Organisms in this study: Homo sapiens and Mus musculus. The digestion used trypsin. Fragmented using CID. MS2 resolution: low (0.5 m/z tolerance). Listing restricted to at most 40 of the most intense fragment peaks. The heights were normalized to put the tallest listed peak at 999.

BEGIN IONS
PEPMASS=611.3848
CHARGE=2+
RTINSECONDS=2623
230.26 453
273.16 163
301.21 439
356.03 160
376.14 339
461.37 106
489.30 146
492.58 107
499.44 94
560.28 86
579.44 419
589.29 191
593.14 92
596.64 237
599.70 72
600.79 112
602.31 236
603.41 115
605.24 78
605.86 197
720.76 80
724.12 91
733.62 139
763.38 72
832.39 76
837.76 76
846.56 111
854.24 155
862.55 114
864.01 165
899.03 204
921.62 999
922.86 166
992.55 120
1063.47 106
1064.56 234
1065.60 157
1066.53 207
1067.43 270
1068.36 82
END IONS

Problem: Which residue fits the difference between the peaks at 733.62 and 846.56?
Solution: Peak-to-peak difference 112.94; matches leucine or isoleucine (L/I), residue mass 113.08.

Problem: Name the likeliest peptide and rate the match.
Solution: (tmt)-APTYALK(tmt) - 95%

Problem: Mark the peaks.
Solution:
mz,ion
273.16,a1
301.21,b1
376.14,y1
461.37,y6(2+)
489.30,y2
499.44,b3
560.28,y3
602.31,p-H2O(2+)
733.62,b5
846.56,b6
921.62,y6

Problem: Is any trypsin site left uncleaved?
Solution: There are none.